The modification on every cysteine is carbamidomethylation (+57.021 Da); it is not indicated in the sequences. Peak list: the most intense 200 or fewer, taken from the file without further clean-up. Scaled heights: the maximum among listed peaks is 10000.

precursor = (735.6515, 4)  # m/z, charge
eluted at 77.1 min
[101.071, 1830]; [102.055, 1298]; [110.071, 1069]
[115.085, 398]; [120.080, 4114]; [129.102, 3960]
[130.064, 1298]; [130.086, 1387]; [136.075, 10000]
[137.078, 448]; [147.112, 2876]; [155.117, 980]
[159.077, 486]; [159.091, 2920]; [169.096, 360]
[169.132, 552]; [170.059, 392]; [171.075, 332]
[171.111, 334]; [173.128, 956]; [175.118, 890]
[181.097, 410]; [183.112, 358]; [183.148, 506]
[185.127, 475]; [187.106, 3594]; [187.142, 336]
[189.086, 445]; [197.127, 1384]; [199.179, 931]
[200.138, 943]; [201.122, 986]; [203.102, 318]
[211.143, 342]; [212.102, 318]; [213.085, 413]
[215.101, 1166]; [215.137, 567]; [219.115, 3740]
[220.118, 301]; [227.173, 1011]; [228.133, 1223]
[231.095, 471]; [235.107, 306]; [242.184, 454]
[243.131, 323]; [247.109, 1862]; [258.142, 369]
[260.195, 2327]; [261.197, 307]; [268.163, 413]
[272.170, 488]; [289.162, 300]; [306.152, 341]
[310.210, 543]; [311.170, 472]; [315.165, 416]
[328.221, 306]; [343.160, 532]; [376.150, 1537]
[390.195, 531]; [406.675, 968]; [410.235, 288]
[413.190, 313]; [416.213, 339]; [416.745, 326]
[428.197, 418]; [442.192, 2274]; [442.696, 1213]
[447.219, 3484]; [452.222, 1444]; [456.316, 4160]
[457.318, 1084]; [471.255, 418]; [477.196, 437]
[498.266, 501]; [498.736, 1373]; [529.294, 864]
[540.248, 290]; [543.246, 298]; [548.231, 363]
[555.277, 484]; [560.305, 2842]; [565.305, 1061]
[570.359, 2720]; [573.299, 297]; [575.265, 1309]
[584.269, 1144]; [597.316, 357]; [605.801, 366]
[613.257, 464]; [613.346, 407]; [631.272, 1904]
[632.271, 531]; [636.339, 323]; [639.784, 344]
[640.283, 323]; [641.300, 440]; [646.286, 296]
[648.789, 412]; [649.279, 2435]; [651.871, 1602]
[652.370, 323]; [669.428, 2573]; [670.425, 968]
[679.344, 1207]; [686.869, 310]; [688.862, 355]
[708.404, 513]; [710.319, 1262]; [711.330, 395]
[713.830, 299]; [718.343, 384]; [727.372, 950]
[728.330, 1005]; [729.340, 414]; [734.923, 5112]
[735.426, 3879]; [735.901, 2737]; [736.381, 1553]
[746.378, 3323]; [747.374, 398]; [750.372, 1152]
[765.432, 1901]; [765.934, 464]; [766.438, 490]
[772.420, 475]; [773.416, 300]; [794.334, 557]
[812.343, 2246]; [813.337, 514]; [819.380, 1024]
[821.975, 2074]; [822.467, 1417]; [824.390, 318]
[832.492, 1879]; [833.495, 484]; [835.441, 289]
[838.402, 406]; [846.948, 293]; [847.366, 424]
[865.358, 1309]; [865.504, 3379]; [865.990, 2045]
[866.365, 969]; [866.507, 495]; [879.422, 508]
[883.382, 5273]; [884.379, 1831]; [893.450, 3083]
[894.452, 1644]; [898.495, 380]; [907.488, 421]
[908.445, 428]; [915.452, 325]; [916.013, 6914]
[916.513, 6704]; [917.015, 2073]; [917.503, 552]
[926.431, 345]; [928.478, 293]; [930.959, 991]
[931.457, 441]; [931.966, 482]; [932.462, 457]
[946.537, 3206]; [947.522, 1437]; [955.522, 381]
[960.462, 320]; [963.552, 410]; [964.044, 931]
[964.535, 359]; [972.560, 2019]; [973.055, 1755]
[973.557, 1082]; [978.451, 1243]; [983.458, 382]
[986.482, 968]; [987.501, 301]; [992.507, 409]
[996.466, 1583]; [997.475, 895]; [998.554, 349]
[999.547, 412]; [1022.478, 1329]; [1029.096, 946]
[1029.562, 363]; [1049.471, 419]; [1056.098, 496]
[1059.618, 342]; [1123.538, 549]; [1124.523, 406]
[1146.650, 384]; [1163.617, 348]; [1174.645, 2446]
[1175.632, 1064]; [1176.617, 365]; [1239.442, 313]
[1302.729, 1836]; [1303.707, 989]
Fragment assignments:
y(1): 147.112
y(2): 260.195
y(4): 456.316
y(5): 570.359
y(6): 669.428
y(7): 832.492
y(7)++: 416.745
y(8): 946.537
y(9): 1059.618
y(10): 1174.645
y(11): 1302.729
y(11)++: 651.871
y(12)++: 708.404
y(13)++: 765.432
y(14)++: 821.975
y(15)++: 865.504
y(16)++: 916.013
y(17)++: 972.560
y(18)++: 1029.096
y(24)+++: 898.495
b(2): 247.109
b(3): 376.150
b(4): 477.196
b(6): 649.279
b(7): 812.343
b(8): 883.382
b(9): 996.466
y(1)-H2O: 129.102
y(1)-NH3: 130.086
y(2)-H2O: 242.184
y(16)-NH3++: 907.488
y(17)-H2O++: 963.552
y(17)-NH3++: 964.044
y(19)-NH3++: 1056.098
b(2)-CH4SO: 183.112
b(6)-H2O: 631.272
b(7)-H2O: 794.334
b(8)-CH4SO: 819.380
b(8)-H2O: 865.358
b(9)-CH4SO: 932.462
b(9)-H2O: 978.451
b(21)-H2O++: 1176.617
a(2): 219.115
internal-PV-CO: 169.132
internal-TS-H2O: 171.075
internal-SL-CO: 173.128
internal-AL: 185.127
internal-LT-CO: 187.142
internal-TS: 189.086
internal-PV: 197.127
internal-LL-CO: 199.179
internal-LN-CO: 200.138
internal-SL: 201.122
internal-TT: 203.102
internal-NP: 212.102
internal-ET-H2O: 213.085
internal-LT: 215.137
internal-LL: 227.173
internal-LN: 228.133
internal-ET: 231.095
internal-AY: 235.107
internal-PVI: 310.210
internal-VNP: 311.170
internal-SLN: 315.165
internal-LLT: 328.221
internal-DIN: 343.160
internal-VNPV: 410.235
internal-TSLN: 416.213
internal-NLKD: 471.255
E immonium: 102.055
Y immonium: 136.075
Y immonium iso1: 137.078
a(2) iso1: 220.118
y(2) iso1: 261.197
y(4) iso1: 457.318
b(6)-H2O iso1: 632.271
y(11)++ iso1: 652.370
y(6) iso1: 670.425
y(13)++ iso1: 765.934
y(13)++ iso2: 766.438
y(7) iso1: 833.495
b(8)-H2O iso1: 866.365
b(8) iso1: 884.379
y(16)++ iso1: 916.513
y(16)++ iso2: 917.015
y(17)++ iso1: 973.055
y(17)++ iso2: 973.557
b(9) iso1: 997.475
Proposed sequence: M[Oxidation]VETTAYALLTSLNLKDINYVNPVIK [0.99]
PTMs: oxidation on M1
Molecular formula: C133H219N31O41S
Precursor mass error: +1.5 ppm
Intensity explained: 56%
Bonds covered: 22 of 25
Protein match: Complement C5 (C5, P01031)

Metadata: This one is from Homo sapiens. Experimental condition: material: ejaculated spermatozoa. Digested with trypsin. Frag. method: HCD.